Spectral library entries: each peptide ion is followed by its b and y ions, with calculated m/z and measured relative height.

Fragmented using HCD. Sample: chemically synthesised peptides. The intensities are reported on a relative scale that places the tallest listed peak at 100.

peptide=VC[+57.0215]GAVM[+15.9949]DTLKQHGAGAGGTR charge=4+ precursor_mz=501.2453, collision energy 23
260.11 [15%] b2
390.21 [2%] y4
418.56 [1%] y13+++
495.57 [4%] b14+++
505.92 [4%] y15+++
518.27 [5%] y6
520.27 [1%] y11++
538.94 [6%] y16+++
562.62 [4%] y17+++
581.62 [100%] y18+++
589.31 [2%] y7
634.97 [54%] y19+++
646.33 [4%] y8
684.85 [4%] y14++
758.37 [4%] y15++

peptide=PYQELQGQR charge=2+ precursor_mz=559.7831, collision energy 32
175.12 [6%] y1
261.12 [24%] b2
303.18 [3%] y2
360.20 [14%] y3
389.18 [12%] b3
488.26 [20%] y4
518.22 [9%] b4
601.34 [27%] y5
631.31 [3%] b5
730.38 [50%] y6
858.44 [100%] y7
1021.51 [55%] y8

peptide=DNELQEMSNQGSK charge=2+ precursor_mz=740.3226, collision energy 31
147.11 [17%] y1
230.08 [67%] b2
234.14 [10%] y2
291.17 [23%] y3
359.12 [100%] b3
419.22 [13%] y4
472.20 [15%] b4
533.27 [18%] y5
620.30 [58%] y6
751.34 [56%] y7
880.38 [72%] y8
1008.44 [59%] y9
1121.53 [25%] y10
1250.57 [5%] y11

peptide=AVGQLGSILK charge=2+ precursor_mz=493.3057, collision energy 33
147.11 [11%] y1
171.11 [32%] b2
228.13 [4%] b3
260.20 [13%] y2
356.19 [4%] b4
373.28 [6%] y3
457.79 [1%] y9++
460.31 [6%] y4
469.28 [1%] b5
517.33 [33%] y5
630.42 [38%] y6
758.48 [5%] y7
815.50 [100%] y8
914.57 [2%] y9

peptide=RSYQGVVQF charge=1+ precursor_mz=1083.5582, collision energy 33
244.14 [19%] b2
294.14 [20%] y2
407.20 [22%] b3
535.26 [30%] b4
592.28 [25%] b5
691.35 [20%] b6
790.42 [55%] b7
918.48 [100%] b8

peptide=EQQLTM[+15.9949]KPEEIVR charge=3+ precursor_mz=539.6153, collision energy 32
175.12 [9%] y1
258.11 [8%] b2
274.19 [3%] y2
371.71 [10%] y6++
386.17 [3%] b3
387.27 [6%] y3
435.76 [18%] y7++
509.27 [21%] y8++
516.31 [9%] y4
559.80 [51%] y9++
616.34 [24%] y10++
645.36 [8%] y5
680.37 [9%] y11++
742.41 [100%] y6
870.50 [17%] y7
1017.54 [2%] y8
1118.59 [3%] y9